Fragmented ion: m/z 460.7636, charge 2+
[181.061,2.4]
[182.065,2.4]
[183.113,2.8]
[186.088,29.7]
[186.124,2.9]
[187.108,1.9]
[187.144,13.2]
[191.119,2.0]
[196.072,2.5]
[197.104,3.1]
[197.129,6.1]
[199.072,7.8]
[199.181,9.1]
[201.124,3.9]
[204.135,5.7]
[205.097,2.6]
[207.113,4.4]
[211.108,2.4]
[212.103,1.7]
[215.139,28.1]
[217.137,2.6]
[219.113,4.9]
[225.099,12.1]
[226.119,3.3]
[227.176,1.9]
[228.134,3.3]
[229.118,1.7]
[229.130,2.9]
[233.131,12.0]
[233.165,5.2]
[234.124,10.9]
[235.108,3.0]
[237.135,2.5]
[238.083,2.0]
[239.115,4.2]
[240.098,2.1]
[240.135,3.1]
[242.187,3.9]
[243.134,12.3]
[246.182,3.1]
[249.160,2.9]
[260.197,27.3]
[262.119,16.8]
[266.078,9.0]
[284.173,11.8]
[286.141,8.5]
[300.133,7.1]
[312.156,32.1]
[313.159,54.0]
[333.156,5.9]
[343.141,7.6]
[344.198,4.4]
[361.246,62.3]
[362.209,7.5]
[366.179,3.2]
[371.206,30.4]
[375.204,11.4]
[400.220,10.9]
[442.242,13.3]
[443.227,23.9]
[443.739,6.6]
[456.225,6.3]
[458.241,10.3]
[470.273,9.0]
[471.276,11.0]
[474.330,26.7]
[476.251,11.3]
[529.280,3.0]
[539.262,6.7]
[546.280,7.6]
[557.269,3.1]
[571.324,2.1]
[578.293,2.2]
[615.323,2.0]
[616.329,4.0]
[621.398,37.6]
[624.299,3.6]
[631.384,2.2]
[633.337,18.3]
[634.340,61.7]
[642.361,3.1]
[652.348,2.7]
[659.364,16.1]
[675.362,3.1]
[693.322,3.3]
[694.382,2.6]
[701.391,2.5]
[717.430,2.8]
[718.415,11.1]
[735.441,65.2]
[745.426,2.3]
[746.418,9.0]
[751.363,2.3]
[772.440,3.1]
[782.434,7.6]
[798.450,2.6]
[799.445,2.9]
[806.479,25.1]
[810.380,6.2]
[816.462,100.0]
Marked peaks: 260.20 is y2+ | 361.25 is y3+ | 474.33 is y4+ | 621.40 is y5+ | 735.44 is y6+ | 806.48 is y7+ | 186.09 is b2+ | 300.13 is b3+ | 242.19 is y2-H2O+ | 717.43 is y6-H2O+ | 718.42 is y6-NH3+ | 333.16 is internal ANF | 344.20 is internal FIT-H2O | 362.21 is internal FIT | 375.20 is internal NFI | 476.25 is internal NFIT
Top hit: NANFITLK
Certainty: secure
Not ruled out: none found
Modifications: none | Theoretical neutral mass: 919.5127 Da | Explained intensity: 31% | From protein: Replication factor A protein 1 (RFA1, P22336) | Organism: Saccharomyces cerevisiae | Observed mass: 919.513 Da | Residues the ladder does not order: L7-K8

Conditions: Origin (species): Saccharomyces cerevisiae. The sample: material: affinity pull-down eluate. The proteins had been digested by trypsin. Instrument: Orbitrap Fusion Lumos. Fragment m/z values are singly charged equivalents where a charge could be assigned, and as recorded otherwise.